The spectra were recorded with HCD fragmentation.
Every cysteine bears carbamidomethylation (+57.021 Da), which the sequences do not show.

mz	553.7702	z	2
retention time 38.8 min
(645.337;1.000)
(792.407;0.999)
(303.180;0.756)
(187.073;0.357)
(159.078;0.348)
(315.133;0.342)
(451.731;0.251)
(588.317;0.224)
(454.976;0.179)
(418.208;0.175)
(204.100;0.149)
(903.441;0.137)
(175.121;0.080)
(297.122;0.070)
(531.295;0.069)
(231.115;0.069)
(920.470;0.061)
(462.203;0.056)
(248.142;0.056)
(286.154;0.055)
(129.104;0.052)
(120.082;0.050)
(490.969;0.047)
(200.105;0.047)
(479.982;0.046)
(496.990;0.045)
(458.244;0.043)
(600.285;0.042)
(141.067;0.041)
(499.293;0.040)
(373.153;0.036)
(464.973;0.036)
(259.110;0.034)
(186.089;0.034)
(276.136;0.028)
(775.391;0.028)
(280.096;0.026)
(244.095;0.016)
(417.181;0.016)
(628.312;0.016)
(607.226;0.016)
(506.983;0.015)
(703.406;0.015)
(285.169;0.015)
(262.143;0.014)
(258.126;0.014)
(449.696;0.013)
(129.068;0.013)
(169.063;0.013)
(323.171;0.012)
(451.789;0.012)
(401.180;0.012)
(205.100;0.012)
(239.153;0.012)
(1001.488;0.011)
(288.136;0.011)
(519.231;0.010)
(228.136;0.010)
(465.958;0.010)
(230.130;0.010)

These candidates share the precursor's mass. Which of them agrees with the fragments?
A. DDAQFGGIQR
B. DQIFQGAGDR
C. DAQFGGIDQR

C (DAQFGGIDQR).

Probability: 99%
Matched peaks: F immonium 120.082, a2 159.078, b2-H2O 169.063, y1 175.121, b2 187.073, AQ internal 200.105, FG internal 205.100, GGI internal 228.136, DQ internal 244.095, QF-CO internal 248.142, QF internal 276.136, y2-H2O 285.169, y2-NH3 286.154, b3-H2O 297.122, y2 303.180, b3 315.133, y6²⁺ 323.171, y3-NH3 401.180, y3 418.208, y8-H2O²⁺ 451.731, b4 462.203, y4 531.295, y5 588.317, y6-NH3 628.312, y6 645.337, y7 792.407, y8-NH3 903.441, y8 920.470